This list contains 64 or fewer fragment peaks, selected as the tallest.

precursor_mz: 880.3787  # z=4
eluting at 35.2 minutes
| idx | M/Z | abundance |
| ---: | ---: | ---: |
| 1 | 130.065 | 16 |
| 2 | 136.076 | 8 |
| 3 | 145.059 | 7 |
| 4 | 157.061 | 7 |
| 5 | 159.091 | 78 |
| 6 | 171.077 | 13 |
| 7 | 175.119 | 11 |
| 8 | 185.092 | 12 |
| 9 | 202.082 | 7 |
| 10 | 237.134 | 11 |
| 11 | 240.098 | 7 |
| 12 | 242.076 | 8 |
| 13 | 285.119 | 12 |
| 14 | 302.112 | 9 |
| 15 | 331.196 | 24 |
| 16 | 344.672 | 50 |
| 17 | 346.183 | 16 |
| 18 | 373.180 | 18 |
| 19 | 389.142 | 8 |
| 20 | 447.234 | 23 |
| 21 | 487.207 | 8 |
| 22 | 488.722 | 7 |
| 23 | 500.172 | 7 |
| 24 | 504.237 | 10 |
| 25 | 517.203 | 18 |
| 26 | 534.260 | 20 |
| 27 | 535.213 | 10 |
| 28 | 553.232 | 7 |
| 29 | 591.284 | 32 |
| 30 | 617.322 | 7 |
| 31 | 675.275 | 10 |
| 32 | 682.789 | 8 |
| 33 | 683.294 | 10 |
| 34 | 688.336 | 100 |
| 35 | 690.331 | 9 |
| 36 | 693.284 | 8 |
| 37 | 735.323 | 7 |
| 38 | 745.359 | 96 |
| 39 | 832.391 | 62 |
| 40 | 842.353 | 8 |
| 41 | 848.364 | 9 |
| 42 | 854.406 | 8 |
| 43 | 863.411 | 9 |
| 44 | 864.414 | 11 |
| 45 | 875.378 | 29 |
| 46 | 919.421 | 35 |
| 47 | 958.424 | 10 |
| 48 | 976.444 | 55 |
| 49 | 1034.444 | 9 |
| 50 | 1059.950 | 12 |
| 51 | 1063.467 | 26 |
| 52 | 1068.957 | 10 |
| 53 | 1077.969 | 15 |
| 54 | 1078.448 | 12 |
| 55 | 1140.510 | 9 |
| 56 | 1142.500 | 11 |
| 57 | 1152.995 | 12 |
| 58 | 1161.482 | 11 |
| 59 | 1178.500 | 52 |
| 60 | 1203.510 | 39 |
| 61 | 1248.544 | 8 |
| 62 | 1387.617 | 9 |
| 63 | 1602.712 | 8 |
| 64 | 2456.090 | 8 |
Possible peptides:
- GGSTSYGTGSETESPRNPSSAGSWN(+0.98)SGSSGPGSTGNR: fairly high
Modifications: deamidation on N25
Elemental formula: C139H212N46O62
Error: +0.2 ppm
Backbone bonds with an ion: 15 of 36
Measured neutral mass: 3517.486 Da
Identified fragments:
ion	m/z
y7	688.336
y8	745.359
imm. W	159.091
y9	832.391
y11	976.444
y13	1178.500
y7++	344.672
y10	919.421
y6	591.284
y12	1063.467
y4	447.234
y5	534.260
y8++	373.180
y3	346.183
b23++	1077.969
internal-SP	185.092
b4-H2O	285.119
y13-NH3	1161.482
y1	175.119
b6-H2O	535.213
y11-H2O	958.424
y14++ iso1	683.294
b23-H2O++	1068.957
internal-WN(+0.98)	302.112
b22++	1034.444
b8-H2O	693.284
imm. Y	136.076
y14++	682.789
internal-GS	145.059
b3	202.082
y11++	488.722

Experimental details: Species sampled: Homo sapiens. The proteins had been digested by trypsin. Fragmentation by HCD; spectra measured on LTQ Orbitrap Elite.